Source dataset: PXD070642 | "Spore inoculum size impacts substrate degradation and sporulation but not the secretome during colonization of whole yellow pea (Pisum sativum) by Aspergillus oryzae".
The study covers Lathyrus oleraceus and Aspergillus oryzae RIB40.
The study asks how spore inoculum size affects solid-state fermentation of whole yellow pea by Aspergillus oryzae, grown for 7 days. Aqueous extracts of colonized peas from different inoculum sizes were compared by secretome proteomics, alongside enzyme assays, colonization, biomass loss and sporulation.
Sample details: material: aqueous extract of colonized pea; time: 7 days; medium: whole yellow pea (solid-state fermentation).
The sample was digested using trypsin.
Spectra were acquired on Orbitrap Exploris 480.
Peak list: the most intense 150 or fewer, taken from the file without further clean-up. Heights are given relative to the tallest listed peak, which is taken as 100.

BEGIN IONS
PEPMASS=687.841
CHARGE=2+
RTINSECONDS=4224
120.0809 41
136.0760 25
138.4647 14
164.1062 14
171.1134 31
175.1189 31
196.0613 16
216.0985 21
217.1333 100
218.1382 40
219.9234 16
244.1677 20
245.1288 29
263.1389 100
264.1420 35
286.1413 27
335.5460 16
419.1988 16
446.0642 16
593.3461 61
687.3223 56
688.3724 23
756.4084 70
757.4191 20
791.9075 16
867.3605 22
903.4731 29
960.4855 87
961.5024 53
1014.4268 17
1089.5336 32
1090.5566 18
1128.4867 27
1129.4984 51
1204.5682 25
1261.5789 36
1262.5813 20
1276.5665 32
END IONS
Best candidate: LGDEGFYGFTLR
Certainty: confident
Theoretical neutral mass: 1373.6616 Da
Explained intensity: 40%
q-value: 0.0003
Source protein: DNA, SC111 (AO090701000510, Q2U8A3)
Protein positions: 84-95
Precursor neutral mass: 1373.667 Da
Order taken from the database: G8-L11
Peak labels: y8 (960.4855), y6 (756.4084), y5 (593.3461), F immonium (120.0809), y11 (1261.5789), y9 (1089.5336), b2 (171.1134), y1 (175.1189), y7 (903.4731), b3 (286.1413), y10 (1204.5682), Y immonium (136.0760), y11 13C (1262.5813)